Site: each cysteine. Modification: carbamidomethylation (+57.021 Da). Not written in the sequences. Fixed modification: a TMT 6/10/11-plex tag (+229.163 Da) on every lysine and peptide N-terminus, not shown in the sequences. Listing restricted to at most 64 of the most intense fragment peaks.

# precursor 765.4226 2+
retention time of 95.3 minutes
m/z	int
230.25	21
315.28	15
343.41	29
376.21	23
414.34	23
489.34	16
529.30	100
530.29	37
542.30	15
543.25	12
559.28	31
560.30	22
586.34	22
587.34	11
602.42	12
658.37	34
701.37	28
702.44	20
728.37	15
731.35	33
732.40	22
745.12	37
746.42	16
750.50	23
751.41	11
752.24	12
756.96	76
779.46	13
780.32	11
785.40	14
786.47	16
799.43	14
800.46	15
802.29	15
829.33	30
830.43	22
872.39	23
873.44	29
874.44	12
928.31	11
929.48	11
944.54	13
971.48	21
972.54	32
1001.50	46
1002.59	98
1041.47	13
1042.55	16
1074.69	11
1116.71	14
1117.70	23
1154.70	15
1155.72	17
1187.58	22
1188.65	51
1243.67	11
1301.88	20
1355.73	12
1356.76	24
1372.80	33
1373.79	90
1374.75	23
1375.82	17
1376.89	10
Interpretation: LADESPELSAIR
Chance of being right: 0.99
Molecular formula: C63[13C]4H113N16[15N]O23
Monoisotopic mass: 1528.8300 Da
Precursor mass error: +0.4 ppm
Matched intensity: 30%
Backbone bonds with an ion: 7 of 11
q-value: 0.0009
From protein: Uncharacterized protein (PAPYR_4075, A0ABQ8UR23)
Position in protein: 239-250
Taxon: Paratrimastix pyriformis
Residues the ladder does not order: P6-E7, L8-I11
Peak assignments: {"559.28": "y5", "785.40": "y7 +PE", "872.39": "y8 +S", "1001.50": "y9 +E", "1116.71": "y10 +D", "1187.58": "y11 +A", "343.41": "b1 +L", "414.34": "b2 +A", "529.30": "b3 +D", "658.37": "b4 +E", "745.12": "b5 +S", "971.48": "b7 +PE", "1355.73": "b11", "542.30": "y5-NH3", "315.28": "a1", "530.29": "b3 isotope"}

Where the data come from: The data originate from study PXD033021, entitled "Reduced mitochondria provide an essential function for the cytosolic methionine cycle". The sample derives from Paratrimastix pyriformis. Recorded for this sample: material: cells; tmt channels: differential centrifugation subcellular fractions (LOPIT). Digested with trypsin. Tandem mass spectra were obtained on Orbitrap Fusion by means of CID fragmentation. Fragment masses are of low resolution, good to about 0.5 m/z.